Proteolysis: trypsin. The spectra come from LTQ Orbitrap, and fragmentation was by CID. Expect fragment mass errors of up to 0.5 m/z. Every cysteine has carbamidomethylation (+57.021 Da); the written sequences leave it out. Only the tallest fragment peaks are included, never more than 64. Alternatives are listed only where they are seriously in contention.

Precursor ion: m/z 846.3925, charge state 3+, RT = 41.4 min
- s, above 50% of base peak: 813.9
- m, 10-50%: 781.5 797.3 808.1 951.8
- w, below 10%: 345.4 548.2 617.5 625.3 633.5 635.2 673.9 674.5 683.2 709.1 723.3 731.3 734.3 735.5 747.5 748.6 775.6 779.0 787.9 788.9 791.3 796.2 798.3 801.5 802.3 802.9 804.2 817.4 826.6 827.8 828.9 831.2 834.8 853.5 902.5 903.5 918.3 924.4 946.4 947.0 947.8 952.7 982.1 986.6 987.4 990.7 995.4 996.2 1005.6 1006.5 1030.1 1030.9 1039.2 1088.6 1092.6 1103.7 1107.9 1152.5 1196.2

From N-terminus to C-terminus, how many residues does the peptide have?
Residue count: 23.

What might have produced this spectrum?
S(ph)RGVS(ph)QEKDGQISSAIVSSVQSK (probable, 85%)

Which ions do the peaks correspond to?
548.2,y5
635.2,y6
674.5,b12-H3PO4++
723.3,b12++
734.3,y7
797.3,b15-H3PO4++
813.9,precursor-H3PO4+++
817.4,y16++
853.5,b16-H3PO4++
902.5,b16++
951.8,b17++
995.4,b18++
1088.6,b20++
1092.6,y11
1152.5,b21++
1196.2,b22++